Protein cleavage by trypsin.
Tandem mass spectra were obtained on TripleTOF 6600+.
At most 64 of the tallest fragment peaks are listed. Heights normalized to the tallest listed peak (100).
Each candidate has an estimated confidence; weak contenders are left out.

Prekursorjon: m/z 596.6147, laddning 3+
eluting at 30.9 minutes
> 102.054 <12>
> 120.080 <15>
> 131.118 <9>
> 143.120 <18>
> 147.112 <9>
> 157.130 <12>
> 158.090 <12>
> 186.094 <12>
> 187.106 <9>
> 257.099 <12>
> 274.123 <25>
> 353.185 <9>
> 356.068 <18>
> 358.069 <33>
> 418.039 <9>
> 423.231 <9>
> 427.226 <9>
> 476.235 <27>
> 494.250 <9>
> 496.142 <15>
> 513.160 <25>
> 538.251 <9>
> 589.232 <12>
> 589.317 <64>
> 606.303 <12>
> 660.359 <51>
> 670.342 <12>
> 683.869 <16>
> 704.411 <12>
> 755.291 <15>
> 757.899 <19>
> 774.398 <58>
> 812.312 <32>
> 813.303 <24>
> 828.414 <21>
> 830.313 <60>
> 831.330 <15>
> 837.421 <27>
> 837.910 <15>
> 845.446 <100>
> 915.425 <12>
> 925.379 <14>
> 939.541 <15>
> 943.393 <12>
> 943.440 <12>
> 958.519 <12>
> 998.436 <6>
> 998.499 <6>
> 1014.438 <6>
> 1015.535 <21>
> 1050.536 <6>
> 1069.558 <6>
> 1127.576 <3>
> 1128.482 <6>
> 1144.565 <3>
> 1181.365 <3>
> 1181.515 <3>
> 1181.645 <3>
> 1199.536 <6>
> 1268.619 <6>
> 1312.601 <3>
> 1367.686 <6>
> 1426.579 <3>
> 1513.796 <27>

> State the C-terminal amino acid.
Lysine, K.

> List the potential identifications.
#1 EGDNDLEGIANAIEEAK: 0.99

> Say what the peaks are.
a1 (102.054); y1 (147.112); y4 (476.235); b5-H2O (513.160); y5 (589.317); y6 (660.359); b7-H2O (755.291); y7 (774.398); b8-H2O (812.312); y8-NH3 (828.414); b8 (830.313); y8 (845.446); b9-H2O (925.379); b9 (943.393); y9 (958.519); y10-NH3 (998.499); b10 (1014.438); y10 (1015.535); b11 (1128.482); y11 (1144.565); b12-H2O (1181.515); b13 (1312.601)